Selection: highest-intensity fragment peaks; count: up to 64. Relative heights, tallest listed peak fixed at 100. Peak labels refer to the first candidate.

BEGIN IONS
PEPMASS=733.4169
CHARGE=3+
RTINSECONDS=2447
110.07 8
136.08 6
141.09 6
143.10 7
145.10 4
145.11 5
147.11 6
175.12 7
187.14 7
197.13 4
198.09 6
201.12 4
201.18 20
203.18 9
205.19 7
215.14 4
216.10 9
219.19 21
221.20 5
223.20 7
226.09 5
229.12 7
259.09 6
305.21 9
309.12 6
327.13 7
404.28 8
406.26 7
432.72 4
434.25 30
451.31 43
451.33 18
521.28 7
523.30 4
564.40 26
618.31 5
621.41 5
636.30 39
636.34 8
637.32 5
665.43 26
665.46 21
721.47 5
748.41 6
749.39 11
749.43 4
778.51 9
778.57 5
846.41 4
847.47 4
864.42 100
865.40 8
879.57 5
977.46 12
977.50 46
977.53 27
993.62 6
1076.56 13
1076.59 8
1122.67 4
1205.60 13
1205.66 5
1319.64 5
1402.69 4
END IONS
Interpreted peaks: tag ion = 305.21, a1 = 406.26, b1 = 434.25, y1 = 451.31, b2 = 521.28, y2 = 564.40, b3 = 636.30, y3 = 665.43, b4 = 749.39, y4 = 778.51, b5-H2O = 846.41, b5 = 864.42, y5 = 879.57, b6 = 977.50, y6 = 993.62, b7 = 1076.56, y7 = 1122.67, b8 = 1205.60, b9 = 1319.64, b10-H2O = 1402.69
Suggested sequence: (itraq8)-ESDLDLVENTITLK(itraq8) - 0.99
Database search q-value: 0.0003
Order taken from the database: none

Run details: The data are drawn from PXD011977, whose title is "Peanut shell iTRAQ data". Sampled organism(s): Arachis hypogaea. The sample: run type: fraction series; material: shell; extract: high-pH reversed-phase peptide fraction; itraq channels: mixed treatment conditions. For digestion, trypsin was used. Instrument: TripleTOF 5600.